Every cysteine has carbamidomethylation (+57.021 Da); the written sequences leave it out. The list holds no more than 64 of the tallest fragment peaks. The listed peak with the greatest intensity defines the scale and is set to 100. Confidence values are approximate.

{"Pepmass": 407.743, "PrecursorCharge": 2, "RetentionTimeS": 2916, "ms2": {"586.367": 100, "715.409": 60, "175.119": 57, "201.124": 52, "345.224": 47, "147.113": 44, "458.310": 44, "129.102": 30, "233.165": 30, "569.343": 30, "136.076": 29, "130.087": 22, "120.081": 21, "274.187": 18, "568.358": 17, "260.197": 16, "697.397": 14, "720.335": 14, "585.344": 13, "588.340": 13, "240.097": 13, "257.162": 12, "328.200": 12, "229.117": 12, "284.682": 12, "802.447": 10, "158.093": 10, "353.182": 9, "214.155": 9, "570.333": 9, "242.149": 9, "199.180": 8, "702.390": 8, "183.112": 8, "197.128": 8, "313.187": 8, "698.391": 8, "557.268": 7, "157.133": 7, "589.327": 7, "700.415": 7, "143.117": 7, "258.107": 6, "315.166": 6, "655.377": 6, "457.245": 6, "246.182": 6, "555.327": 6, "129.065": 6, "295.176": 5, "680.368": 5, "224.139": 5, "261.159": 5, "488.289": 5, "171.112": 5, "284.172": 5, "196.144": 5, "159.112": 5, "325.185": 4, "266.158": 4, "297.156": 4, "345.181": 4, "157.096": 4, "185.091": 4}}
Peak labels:
  586.367 y5
  715.409 y6
  175.119 y1
  201.124 a2
  345.224 y3
  458.310 y4
  569.343 y5-NH3
  274.187 y2
  697.397 y6-H2O
  240.097 int. EQ-H2O
  257.162 y2-NH3
  328.200 y3-NH3
  229.117 b2
  158.093 y1-NH3
  214.155 int. QL-CO
  242.149 int. QL
  313.187 int. QLA
  143.117 int. AV-CO
  258.107 int. EQ
  171.112 int. AV
Possible peptides:
- VEQLAVR, 99%
PTMs: none | Explained intensity: 53% | Backbone bonds with an ion: 6 of 6 | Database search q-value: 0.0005 | Protein: E3 SUMO-protein ligase RanBP2 (RANBP2, P49792) | Position in protein: 3017-3023 | Neutral mass: 813.471 Da

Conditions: The sample analysed here came from Homo sapiens. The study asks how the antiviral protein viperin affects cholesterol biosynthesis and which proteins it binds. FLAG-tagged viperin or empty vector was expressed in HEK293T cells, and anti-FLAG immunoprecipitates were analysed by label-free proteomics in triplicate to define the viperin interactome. The sample: strain: HEK293T; material: cells; genotype: 3x-FLAG-viperin overexpression; treatment: anti-FLAG pull-down; extract: anti-FLAG immunoprecipitation. Digested with trypsin. Spectra from Orbitrap Fusion, fragmentation method HCD.